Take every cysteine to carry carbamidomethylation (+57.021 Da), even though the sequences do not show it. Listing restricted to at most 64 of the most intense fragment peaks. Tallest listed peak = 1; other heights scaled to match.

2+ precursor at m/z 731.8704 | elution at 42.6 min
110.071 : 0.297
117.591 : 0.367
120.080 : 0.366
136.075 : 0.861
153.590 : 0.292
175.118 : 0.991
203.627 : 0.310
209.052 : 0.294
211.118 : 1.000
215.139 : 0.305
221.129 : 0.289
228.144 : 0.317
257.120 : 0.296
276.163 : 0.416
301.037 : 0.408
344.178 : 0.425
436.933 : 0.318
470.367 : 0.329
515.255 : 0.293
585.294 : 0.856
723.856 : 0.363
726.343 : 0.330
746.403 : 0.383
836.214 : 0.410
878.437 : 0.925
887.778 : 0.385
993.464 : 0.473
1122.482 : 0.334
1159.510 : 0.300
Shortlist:
1. ARIEDNLNNFTR (90%)
Modified residues: none | Molecular formula: C61H99N21O21 | Matched intensity: 41% | Bonds covered: 5 of 11 | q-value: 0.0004 | Order taken from the database: A1-R2, I3-E4, N6-F10
Assignments:
120.080	immonium F
175.118	y1
211.118	b2-NH3
228.144	b2
276.163	y2
585.294	b5
878.437	y7
993.464	y8

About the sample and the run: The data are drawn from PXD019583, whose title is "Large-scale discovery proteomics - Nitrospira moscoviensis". Sample origin: Nitrospira moscoviensis. Experimental condition: run type: fraction series; strain: M-1; genome: NZ_CP011801.1; material: cells; medium: NOB mineral salts medium with nitrite; setting: membrane bioreactor, steady state; extract: soluble protein fraction, high pH reversed-phase fractionated; fraction: high pH fraction 4. Proteolysis was carried out with trypsin. The experiment used Q Exactive as its mass spectrometer.